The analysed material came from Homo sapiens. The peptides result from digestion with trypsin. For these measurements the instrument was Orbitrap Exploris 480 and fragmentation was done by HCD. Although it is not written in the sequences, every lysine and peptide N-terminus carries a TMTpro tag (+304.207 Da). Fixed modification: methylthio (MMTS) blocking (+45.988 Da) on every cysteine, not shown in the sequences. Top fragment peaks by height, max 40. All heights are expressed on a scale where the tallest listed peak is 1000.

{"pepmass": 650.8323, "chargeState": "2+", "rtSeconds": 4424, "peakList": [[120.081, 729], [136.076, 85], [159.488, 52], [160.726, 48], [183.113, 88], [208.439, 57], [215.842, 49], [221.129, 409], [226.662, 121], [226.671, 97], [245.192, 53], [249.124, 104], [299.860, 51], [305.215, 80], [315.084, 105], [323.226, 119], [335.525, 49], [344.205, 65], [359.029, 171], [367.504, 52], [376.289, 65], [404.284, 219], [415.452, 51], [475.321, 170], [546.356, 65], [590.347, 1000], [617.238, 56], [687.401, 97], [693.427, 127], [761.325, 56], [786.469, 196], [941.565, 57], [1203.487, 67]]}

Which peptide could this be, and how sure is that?
VADPVVTFC
Match probability: 0.99

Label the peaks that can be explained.
590.347: b3
120.081: imm. F
221.129: internal-TF-CO
404.284: b1
786.469: b5
475.321: b2
315.084: y2
249.124: internal-TF
687.401: b4
305.215: intact tag
376.289: a1

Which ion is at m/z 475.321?
m/z 475.321 is labelled b2, which refers to the first 2 residues (VA), charge 1+.

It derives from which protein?
116 kDa U5 small nuclear ribonucleoprotein component (EFTUD2, Q15029), residues 655 to 663.

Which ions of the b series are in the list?
b1, b2, b3, b4 and b5.